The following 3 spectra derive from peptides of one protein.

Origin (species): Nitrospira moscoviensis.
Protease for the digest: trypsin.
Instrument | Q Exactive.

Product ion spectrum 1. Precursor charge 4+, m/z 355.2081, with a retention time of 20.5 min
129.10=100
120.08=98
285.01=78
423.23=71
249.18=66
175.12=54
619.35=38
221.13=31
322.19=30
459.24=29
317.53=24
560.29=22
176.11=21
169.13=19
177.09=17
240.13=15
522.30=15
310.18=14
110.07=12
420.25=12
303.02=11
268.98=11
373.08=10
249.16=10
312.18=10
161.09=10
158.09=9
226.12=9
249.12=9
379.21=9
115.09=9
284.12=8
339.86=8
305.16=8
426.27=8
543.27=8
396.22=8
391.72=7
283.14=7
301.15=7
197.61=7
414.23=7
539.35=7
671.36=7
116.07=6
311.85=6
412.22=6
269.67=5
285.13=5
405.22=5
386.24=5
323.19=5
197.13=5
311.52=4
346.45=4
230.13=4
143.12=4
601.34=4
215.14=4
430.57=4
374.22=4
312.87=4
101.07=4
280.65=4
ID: KGDKLEKPVTFR (98%)
Fragment assignments:
120.08  immonium F
158.09  y1-NH3
175.12  y1
283.14  b3-H2O
284.12  b3-NH3
301.15  b3
305.16  y2-NH3
310.18  y5^2+
322.19  y2
374.22  y6^2+
391.72  b7-NH3^2+
405.22  y3-H2O
412.22  b4-NH3
414.23  int(GDKL)
423.23  y3
426.27  int(KPVT)
430.57  y11^3+
522.30  y4
601.34  y5-H2O
619.35  y5
671.36  b6

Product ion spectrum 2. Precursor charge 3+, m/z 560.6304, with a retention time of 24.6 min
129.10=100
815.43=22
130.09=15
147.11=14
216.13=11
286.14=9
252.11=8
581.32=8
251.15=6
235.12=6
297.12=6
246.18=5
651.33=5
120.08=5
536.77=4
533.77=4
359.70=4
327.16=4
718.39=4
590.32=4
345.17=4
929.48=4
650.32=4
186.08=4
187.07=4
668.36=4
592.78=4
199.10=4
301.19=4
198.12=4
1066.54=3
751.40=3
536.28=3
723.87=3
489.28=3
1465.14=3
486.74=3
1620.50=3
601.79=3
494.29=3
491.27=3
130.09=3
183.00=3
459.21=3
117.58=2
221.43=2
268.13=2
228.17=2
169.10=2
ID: SKEGVLHNPHSFTVK (99%)
Fragment assignments:
120.08  immonium F
129.10  y1-H2O
130.09  y1-NH3
147.11  y1
198.12  b2-H2O
199.10  b2-NH3
216.13  b2
228.17  y2-H2O
246.18  y2
268.13  int(EGV-H2O)
286.14  int(EGV)
327.16  b3-H2O
345.17  b3
359.70  y6^2+
494.29  y4
533.77  y9^2+
581.32  y5
590.32  y10^2+
668.36  y12^2+
718.39  y6
723.87  y13-H2O^2+
751.40  b7
815.43  y7
929.48  y8
1066.54  y9

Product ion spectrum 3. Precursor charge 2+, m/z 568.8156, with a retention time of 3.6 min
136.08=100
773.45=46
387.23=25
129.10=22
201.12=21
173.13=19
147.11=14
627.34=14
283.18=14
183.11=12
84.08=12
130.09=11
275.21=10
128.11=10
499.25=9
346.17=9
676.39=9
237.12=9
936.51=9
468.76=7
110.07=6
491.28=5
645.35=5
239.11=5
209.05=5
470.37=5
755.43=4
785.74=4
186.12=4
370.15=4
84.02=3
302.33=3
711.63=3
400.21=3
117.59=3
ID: VTYPGKSEKK (99%)
Fragment assignments:
84.08  immonium K-NH3
129.10  y1-H2O
130.09  y1-NH3
136.08  immonium Y
147.11  y1
173.13  a2
183.11  b2-H2O
186.12  int(GK)
201.12  b2
275.21  y2
283.18  int(PGK)
346.17  b3-H2O
387.23  y7^2+
468.76  y8^2+
491.28  y4
499.25  int(PGKSE)
627.34  int(PGKSEK)
755.43  y7-H2O
773.45  y7
936.51  y8

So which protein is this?
Rhamnogalacturonan lyase domain-containing protein (NITMOv2_3655, A0A0K2GHF5).

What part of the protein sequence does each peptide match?
VTYPGKSEKK (34-43), SKEGVLHNPHSFTVK (141-155), KGDKLEKPVTFR (170-181).

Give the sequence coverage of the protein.
37 of the 265 residues, or 14%.